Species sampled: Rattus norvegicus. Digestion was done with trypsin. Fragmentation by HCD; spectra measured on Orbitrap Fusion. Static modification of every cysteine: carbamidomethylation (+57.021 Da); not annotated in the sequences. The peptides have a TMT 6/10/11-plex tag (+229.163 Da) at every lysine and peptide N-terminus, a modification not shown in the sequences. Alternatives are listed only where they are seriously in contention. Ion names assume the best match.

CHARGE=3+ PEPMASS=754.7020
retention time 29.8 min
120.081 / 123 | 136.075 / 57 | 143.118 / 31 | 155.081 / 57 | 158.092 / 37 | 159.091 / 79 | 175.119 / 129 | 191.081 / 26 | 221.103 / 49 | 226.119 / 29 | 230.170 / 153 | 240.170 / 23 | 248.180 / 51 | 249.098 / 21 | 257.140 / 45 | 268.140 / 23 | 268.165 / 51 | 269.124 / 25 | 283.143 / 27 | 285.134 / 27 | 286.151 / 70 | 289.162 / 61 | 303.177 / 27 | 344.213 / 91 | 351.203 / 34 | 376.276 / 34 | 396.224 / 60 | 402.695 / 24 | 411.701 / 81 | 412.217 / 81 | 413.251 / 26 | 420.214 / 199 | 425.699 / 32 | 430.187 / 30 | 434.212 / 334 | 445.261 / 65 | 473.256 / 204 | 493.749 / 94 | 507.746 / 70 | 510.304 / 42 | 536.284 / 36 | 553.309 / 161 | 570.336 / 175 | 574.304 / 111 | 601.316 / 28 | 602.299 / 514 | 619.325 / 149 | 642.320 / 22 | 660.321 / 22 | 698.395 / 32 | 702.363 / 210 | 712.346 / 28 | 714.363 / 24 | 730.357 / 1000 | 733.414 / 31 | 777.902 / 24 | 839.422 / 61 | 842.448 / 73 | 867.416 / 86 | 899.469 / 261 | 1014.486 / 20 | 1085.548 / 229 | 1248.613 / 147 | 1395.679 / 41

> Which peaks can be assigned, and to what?
175.119  y(1)
303.177  y(2)
570.336  y(5)
698.395  y(6)
842.448  y(8)
899.469  y(9)
1085.548  y(10)
1248.613  y(11)
1395.679  y(12)
344.213  b(1)
473.256  b(2)
602.299  b(3)
730.357  b(4)
867.416  b(5)
434.212  b(5)^2
1014.486  b(6)
507.746  b(6)^2
158.092  y(1)-17
286.151  y(2)-17
553.309  y(5)-17
712.346  b(4)-18
425.699  b(5)-17^2
445.261  a(2)
574.304  a(3)
702.363  a(4)
839.422  a(5)
155.081  internal-PG
226.119  internal-QP
257.140  internal-HF-28
268.165  internal-PGI
285.134  internal-HF
396.224  internal-QPGI
120.081  immonium F
136.075  immonium Y
159.091  immonium W
230.170  tag ion

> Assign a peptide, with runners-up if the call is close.
NEEQHFYWGGSQPGIQR
Confidence: 0.99

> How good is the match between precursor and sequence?
Error in ppm: +1.1 (calculated m/z 754.7012).

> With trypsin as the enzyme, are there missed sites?
No missed cleavages.

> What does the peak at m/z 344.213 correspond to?
m/z 344.213 = b(1); the first residue (N), charge 1+.